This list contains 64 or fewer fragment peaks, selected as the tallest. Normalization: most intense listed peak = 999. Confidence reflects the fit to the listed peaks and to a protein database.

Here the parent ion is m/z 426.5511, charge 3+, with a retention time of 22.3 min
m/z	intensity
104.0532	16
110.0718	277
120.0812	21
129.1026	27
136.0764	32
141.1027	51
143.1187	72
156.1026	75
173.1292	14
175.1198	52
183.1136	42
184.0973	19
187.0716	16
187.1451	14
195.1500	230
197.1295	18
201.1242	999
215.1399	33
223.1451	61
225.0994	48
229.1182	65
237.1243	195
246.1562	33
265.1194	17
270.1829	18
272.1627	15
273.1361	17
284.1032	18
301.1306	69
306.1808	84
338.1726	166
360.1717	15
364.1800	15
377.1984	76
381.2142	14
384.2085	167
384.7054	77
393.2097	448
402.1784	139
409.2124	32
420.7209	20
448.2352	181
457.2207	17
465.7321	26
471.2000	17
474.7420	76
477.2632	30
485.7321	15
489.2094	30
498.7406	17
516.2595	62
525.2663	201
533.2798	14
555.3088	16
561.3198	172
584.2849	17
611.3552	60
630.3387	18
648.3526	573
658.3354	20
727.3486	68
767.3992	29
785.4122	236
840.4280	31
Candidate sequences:
1) DITYHSLAMAR - 0.99
Formula: C55H88N16O17S
Calculated mass: 1276.6234 Da
Precursor error: +6.3 ppm
Intensity explained: 76%
Bond coverage: 9 of 10
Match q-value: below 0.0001
Taxon: Nitratidesulfovibrio vulgaris
Neutral mass: 1276.631 Da
Stretches of unproven order: D1-I2
Fragment annotation: 175.1198 y1 +R; 246.1562 y2 +A; 377.1984 y3 +M; 448.2352 y4 +A; 561.3198 y5 +L; 648.3526 y6 +S; 785.4122 y7 +H; 393.2097 y7++; 474.7420 y8++ +Y; 525.2663 y9++ +T; 229.1182 b2 +DI; 360.1717 y3-NH3; 630.3387 y6-H2O; 767.3992 y7-H2O; 384.2085 y7-H2O++; 465.7321 y8-H2O++; 516.2595 y9-H2O++; 201.1242 a2; 187.1451 internal IT-CO; 197.1295 internal IT-H2O; 215.1399 internal IT; 225.0994 internal HS; 237.1243 internal TY-CO; 265.1194 internal TY; 272.1627 internal SLA; 273.1361 internal YH-CO; 301.1306 internal YH; 402.1784 internal TYH; 489.2094 internal TYHS; 104.0532 Imm-M; 110.0718 Imm-H; 136.0764 Imm-Y

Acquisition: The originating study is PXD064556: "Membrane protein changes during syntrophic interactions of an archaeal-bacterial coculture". The study's record names Nitratidesulfovibrio vulgaris str. Hildenborough and Methanococcus maripaludis S2. Experimental condition: material: whole cells; medium: CCMA medium, anaerobic, 37 °C; time: stationary phase. The digestion used trypsin. Acquisition: HCD on Orbitrap Exploris 480.